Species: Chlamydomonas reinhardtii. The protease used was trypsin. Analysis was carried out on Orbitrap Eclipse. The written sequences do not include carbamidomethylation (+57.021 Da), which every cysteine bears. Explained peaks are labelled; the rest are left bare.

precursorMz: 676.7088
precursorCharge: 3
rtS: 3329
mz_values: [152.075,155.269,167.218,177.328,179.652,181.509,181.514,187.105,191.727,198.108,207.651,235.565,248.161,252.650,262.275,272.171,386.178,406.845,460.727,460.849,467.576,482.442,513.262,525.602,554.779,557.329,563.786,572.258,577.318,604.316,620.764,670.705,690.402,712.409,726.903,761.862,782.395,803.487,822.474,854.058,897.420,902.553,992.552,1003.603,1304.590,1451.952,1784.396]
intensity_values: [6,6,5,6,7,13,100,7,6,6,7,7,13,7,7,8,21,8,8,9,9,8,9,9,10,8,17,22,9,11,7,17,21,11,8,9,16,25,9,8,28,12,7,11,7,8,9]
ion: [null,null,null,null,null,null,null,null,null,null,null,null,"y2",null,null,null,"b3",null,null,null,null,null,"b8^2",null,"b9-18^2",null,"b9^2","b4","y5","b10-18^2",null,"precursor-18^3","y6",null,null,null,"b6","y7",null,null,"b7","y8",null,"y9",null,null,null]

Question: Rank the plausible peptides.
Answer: RNDWPLDKTVIITEVTK (0.99)

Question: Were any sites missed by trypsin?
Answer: 2 missed: after R1 and K8.

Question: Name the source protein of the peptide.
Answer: Dynein beta chain, flagellar outer arm (ODA4, Q39565), residues 4447 to 4463 (other genes whose proteins hold it: 1).